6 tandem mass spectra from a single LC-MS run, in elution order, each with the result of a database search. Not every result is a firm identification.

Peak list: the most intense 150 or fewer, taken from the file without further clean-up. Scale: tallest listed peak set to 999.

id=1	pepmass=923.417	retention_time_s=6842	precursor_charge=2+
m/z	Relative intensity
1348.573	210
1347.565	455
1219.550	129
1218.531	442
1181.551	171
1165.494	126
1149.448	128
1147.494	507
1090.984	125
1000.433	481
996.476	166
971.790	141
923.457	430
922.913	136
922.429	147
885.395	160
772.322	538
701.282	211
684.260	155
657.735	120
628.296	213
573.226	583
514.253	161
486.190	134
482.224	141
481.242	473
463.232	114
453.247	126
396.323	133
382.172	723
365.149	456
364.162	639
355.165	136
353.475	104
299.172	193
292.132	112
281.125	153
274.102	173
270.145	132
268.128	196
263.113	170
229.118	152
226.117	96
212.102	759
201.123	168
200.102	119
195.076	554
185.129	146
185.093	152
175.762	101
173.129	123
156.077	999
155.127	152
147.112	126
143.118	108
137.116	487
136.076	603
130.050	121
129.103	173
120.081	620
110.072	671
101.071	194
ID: NPSTVEAFDLAQSNSEH 99%
Peak annotations:
mz,ion
101.071,imm(Q)
110.072,imm(H)
120.081,imm(F)
156.077,y1
173.129,TV-CO internal
185.093,PS internal
185.129,LA internal
195.076,b2-NH3
200.102,AQ internal
201.123,TV internal
212.102,b2
229.118,VE internal
281.125,b3-H2O
382.172,b4-H2O
481.242,b5-H2O
482.224,b5-NH3
486.190,y4
573.226,y5
628.296,b6
684.260,y6-NH3
701.282,y6
772.322,y7
885.395,y8
1000.433,y9
1147.494,y10
1218.531,y11
1347.565,y12
1348.573,y12 isotope

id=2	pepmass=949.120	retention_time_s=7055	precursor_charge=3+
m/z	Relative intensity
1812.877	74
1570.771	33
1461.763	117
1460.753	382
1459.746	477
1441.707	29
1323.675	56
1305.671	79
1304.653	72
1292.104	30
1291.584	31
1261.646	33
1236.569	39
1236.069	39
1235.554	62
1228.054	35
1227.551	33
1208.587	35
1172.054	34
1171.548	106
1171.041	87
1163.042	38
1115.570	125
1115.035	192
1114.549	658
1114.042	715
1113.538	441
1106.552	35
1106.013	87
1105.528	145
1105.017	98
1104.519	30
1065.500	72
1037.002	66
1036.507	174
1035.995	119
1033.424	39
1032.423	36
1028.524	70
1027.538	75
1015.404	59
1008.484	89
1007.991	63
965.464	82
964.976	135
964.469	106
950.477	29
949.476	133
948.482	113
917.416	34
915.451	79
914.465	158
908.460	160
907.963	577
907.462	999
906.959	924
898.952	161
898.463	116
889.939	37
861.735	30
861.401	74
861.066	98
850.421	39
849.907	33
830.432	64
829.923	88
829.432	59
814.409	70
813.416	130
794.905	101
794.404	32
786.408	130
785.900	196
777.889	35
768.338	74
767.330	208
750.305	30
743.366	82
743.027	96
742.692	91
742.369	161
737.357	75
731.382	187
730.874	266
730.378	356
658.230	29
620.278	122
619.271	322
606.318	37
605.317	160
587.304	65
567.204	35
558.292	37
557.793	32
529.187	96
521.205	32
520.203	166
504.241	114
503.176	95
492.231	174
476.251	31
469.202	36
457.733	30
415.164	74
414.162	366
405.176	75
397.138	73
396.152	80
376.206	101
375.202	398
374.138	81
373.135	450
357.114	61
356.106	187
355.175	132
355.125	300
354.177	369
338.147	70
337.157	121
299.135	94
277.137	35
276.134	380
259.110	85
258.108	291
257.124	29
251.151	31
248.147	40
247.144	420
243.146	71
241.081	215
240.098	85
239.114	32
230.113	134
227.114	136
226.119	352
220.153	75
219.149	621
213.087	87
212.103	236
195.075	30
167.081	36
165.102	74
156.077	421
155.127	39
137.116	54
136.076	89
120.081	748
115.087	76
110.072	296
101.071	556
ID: VFQEDPNSDPQQPTFSLTAHLHQAH selected as M+1 90%
Peak annotations:
mz,ion
101.071,imm(Q)
110.072,imm(H)
120.081,imm(F)
156.077,y1
212.103,PN internal
213.087,DP internal
219.149,a2
220.153,a2 isotope
226.119,PQ internal
227.114,y2
230.113,QE-CO internal
240.098,QE-H2O internal
247.144,b2
248.147,b2 isotope
251.151,HL internal
257.124,QQ internal
258.108,QE internal
259.110,QE internal isotope
276.134,FQ internal
277.137,FQ internal isotope
299.135,PNS internal
338.147,y3-NH3
354.177,PQQ internal
355.125,QED-H2O internal
355.175,y3
373.135,QED internal
374.138,QED internal isotope
375.202,b3
376.206,b3 isotope
405.176,FQE internal
414.162,DPNS internal
415.164,DPNS internal isotope
457.733,y8++
469.202,DPQQ internal
476.251,a4
492.231,y4
504.241,b4
520.203,FQED internal
521.205,FQED internal isotope
557.793,y10++
558.292,y10++ isotope
605.317,y5
606.318,y5 isotope
619.271,b5
620.278,b5 isotope
730.378,y13++
730.874,y13++ isotope
731.382,y13++ 2nd isotope
742.369,y6
743.366,y6 isotope
785.900,y14-NH3++
786.408,y14-NH3++ isotope
794.404,y14++
794.905,y14++ isotope
813.416,y7
849.907,y15-NH3++
898.463,y16-NH3++
906.959,y16++
907.462,y16++ isotope
907.963,y16++ 2nd isotope
908.460,y16++ 3rd isotope
914.465,y8
917.416,b8
964.469,y17++
964.976,y17++ isotope
1007.991,y18++
1015.404,b9-NH3
1027.538,y9
1032.423,b9
1033.424,b9 isotope
1104.519,y20-H2O++
1105.017,y20-NH3++
1113.538,y20++
1114.042,y20++ isotope
1114.549,y20++ 2nd isotope
1171.041,y21++
1171.548,y21++ isotope
1172.054,y21++ 2nd isotope
1235.554,y22++
1261.646,y11
1459.746,y13
1460.753,y13 isotope
1461.763,y13 2nd isotope
1570.771,y14-NH3

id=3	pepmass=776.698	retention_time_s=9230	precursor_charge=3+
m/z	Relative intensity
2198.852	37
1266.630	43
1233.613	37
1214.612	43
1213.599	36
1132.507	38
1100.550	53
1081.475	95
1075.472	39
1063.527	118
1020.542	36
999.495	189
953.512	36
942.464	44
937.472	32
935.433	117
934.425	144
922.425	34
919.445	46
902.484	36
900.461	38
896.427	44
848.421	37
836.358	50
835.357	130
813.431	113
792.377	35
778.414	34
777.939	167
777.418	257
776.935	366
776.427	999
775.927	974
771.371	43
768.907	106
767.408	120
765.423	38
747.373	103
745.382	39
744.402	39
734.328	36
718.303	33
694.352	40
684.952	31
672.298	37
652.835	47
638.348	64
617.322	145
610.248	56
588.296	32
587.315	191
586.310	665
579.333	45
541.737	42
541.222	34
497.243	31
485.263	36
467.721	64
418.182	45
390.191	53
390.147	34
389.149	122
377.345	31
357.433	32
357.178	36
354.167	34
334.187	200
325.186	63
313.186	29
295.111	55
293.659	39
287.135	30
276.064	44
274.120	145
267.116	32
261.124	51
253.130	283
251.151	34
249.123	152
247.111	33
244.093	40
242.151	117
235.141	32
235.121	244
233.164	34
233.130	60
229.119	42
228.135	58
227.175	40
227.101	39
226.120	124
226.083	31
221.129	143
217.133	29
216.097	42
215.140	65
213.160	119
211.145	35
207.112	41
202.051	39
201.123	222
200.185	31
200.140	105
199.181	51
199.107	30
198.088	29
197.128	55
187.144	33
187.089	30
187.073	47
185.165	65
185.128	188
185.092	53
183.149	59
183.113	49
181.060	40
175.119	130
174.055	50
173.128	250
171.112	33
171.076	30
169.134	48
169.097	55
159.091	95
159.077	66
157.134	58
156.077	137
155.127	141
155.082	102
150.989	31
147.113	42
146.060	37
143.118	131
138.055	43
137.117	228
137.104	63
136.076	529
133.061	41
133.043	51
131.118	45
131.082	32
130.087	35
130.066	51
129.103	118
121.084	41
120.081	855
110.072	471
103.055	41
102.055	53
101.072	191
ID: YPFDSPQVM[Oxidation]FTGENIPVHPH 99%
Peak annotations:
mz,ion
101.072,imm(Q)
102.055,imm(E)
110.072,imm(H)
120.081,imm(F)
121.084,imm(F) isotope
136.076,imm(Y)
156.077,y1
233.130,a2
235.121,y2-H2O
253.130,y2
261.124,b2
293.659,y5++
325.186,PQV internal
334.187,PVH internal
357.178,ENI internal
390.191,y3
586.310,y5
587.315,y5 isotope
610.248,b5
672.298,PFDSPQ internal
747.373,y13++
813.431,y7
835.357,b7
836.358,b7 isotope
934.425,b8
935.433,b8 isotope
942.464,y8
999.495,y9
1081.475,b9
1100.550,y10

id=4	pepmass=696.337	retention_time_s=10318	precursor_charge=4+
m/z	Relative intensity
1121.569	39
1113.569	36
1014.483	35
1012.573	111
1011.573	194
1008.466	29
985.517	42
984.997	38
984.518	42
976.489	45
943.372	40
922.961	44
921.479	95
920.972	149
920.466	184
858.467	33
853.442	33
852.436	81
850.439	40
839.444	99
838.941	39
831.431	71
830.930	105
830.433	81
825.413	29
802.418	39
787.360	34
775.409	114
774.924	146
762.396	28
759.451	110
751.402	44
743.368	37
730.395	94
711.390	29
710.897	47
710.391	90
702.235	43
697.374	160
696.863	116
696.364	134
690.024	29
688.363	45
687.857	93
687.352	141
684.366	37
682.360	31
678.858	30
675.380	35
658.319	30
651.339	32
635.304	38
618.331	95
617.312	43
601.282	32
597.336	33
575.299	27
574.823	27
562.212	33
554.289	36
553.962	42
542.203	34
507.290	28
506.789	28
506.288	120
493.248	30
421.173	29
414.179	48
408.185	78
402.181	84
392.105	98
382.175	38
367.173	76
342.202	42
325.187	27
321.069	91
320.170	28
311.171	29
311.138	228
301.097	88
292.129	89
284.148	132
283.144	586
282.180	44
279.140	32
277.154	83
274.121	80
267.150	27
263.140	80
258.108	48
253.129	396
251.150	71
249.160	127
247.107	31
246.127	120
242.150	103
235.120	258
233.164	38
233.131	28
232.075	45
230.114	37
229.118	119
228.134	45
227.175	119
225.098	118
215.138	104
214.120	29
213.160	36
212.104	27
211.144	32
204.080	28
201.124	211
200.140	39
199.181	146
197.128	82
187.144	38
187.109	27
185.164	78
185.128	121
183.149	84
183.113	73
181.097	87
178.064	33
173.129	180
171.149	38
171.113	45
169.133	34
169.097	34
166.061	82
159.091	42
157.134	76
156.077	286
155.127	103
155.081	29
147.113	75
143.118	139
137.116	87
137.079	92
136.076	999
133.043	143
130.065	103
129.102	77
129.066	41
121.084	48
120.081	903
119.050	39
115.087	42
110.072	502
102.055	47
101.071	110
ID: FYAC[Carbamidomethyl]C[Carbamidomethyl]LQYQEALSHPLALHLNPH 99%
Peak annotations:
mz,ion
101.071,imm(Q)
102.055,imm(E)
110.072,imm(H)
120.081,imm(F)
121.084,imm(F) isotope
133.043,imm(C(cam))
136.076,imm(Y)
137.079,imm(Y) isotope
156.077,y1
157.134,AL-CO internal
173.129,LS-CO internal
183.113,LS-H2O internal
183.149,PL-CO internal
185.128,AL internal
200.140,LN-CO internal
201.124,LS internal
204.080,AC[Carbamidomethyl]-CO internal
211.144,PL internal
212.104,NP internal
225.098,SH internal
228.134,LN internal
230.114,QE-CO internal
232.075,AC[Carbamidomethyl] internal
235.120,y2-H2O
242.150,LQ internal
246.127,C[Carbamidomethyl]L-CO internal
251.150,LH internal
253.129,y2
258.108,QE internal
274.121,C[Carbamidomethyl]L internal
282.180,PLA internal
283.144,a2
284.148,a2 isotope
292.129,QY internal
311.138,b2
321.069,C[Carbamidomethyl]C[Carbamidomethyl] internal
325.187,LNP internal
367.173,y3
382.175,b3
392.105,AC[Carbamidomethyl]C[Carbamidomethyl] internal
402.181,C[Carbamidomethyl]LQ internal
421.173,YQE internal
506.288,y9++
506.789,y9++ isotope
507.290,y9++ 2nd isotope
542.203,b4
562.212,C[Carbamidomethyl]C[Carbamidomethyl]LQ internal
574.823,y10++
617.312,y5
618.331,y11++
702.235,b5
710.391,y13++
710.897,y13++ isotope
730.395,y6
774.924,y14++
830.433,y15-NH3++
830.930,y15-NH3++ isotope
831.431,y15-NH3++ 2nd isotope
838.941,y15++
920.466,y16++
920.972,y16++ isotope
921.479,y16++ 2nd isotope
943.372,b7
984.518,y17++
1011.573,y9
1012.573,y9 isotope

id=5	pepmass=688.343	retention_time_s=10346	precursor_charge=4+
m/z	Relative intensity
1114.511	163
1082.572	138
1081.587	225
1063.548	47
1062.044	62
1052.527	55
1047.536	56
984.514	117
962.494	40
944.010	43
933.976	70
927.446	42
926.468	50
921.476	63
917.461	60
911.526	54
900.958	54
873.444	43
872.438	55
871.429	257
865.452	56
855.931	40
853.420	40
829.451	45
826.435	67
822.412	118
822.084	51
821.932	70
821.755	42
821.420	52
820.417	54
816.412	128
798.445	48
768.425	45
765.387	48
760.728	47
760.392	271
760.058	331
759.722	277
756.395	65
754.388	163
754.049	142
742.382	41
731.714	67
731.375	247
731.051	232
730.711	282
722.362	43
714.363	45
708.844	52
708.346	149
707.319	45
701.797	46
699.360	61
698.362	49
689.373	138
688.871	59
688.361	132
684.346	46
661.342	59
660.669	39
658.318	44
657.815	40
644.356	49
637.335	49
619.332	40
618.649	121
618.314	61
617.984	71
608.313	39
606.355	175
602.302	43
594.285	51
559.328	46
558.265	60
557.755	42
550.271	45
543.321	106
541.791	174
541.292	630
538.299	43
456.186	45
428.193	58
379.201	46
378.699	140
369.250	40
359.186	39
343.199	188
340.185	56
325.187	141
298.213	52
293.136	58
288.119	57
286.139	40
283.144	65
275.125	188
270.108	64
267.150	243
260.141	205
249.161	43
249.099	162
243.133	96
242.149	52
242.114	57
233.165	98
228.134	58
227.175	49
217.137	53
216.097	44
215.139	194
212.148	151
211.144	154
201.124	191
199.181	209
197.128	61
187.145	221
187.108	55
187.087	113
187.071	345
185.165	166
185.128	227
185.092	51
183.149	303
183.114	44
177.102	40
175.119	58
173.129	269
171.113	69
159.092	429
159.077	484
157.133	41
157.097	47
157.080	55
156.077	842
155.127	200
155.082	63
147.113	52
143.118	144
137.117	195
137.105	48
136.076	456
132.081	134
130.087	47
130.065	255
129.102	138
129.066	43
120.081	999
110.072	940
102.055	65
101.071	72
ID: DATWSPLNHSLLTTVGWDHQVVHH 90%
Peak annotations:
mz,ion
101.071,imm(Q)
110.072,imm(H)
156.077,y1
157.080,y1 isotope
159.077,a2
159.092,imm(W)
187.071,b2
270.108,b3-H2O
275.125,y2-H2O
288.119,b3
293.136,y2
325.187,PLN internal
378.699,y6++
379.201,y6++ isotope
456.186,b4-H2O
602.302,y5-NH3
619.332,y5
657.815,y11++
658.318,y11++ isotope
660.669,y17+++
698.362,y18+++
708.346,y12++
708.844,y12++ isotope
730.711,y19+++
731.051,y19+++ isotope
756.395,y6
759.722,y20+++
760.058,y20+++ isotope
760.392,y20+++ 2nd isotope
760.728,y20+++ 3rd isotope
855.931,y15-H2O++
1114.511,y9

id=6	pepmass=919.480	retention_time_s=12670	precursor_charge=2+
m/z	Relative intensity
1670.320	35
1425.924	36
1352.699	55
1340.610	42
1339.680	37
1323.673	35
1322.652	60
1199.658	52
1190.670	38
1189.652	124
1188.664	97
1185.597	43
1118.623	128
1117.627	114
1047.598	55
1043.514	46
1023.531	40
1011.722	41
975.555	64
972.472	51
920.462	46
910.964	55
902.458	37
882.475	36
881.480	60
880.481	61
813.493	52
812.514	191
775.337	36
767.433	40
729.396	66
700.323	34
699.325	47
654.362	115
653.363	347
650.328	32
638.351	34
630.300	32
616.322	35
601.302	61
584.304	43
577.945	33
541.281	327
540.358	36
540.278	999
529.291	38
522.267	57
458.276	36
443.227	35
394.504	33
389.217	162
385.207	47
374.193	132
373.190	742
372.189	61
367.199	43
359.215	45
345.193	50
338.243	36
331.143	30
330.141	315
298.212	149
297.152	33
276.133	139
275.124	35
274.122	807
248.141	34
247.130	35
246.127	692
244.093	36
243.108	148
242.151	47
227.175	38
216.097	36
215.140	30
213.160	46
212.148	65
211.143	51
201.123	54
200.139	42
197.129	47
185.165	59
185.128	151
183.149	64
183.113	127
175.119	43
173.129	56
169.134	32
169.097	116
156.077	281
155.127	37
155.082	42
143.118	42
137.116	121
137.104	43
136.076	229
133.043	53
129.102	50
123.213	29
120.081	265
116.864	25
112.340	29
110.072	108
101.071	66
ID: C[Carbamidomethyl]LVIDDQLNILPISSH selected as M+1 80%; or C[Carbamidomethyl]LVIDDQ[Deamidated]LNILPISSH 10%
Deamidation and a 13C precursor both add about 1 Da.
Peak annotations (first sequence):
mz,ion
101.071,imm(Q)
110.072,imm(H)
133.043,a1
156.077,y1
173.129,IS-CO internal
183.113,IS-H2O internal
183.149,LP-CO internal
185.165,LV-CO internal
201.123,IS internal
211.143,LP internal
213.160,LV internal
216.097,DQ-CO internal
227.175,IL internal
242.151,QL internal
243.108,y2
244.093,DQ internal
246.127,a2
247.130,a2 isotope
274.122,b2
275.124,b2 isotope
330.141,y3
331.143,y3 isotope
345.193,a3
373.190,b3
374.193,b3 isotope
385.207,PISS internal
443.227,y4
522.267,y5-H2O
540.278,y5
541.281,y5 isotope
601.302,b5
653.363,y6
654.362,y6 isotope
880.481,y8
881.480,y8 isotope
975.555,y9-H2O

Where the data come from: The sample was taken from Homo sapiens. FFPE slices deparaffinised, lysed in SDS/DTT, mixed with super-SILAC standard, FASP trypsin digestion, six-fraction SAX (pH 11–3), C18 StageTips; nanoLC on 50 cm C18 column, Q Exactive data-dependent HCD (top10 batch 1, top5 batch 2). Sample details: material: formalin-fixed paraffin-embedded tumor tissue; clinical group: diffuse large B-cell lymphoma; mixed: patient tumor and super-SILAC cell line standard; extract: tryptic peptides, strong anion exchange fractionation. How were the ions fragmented? By HCD.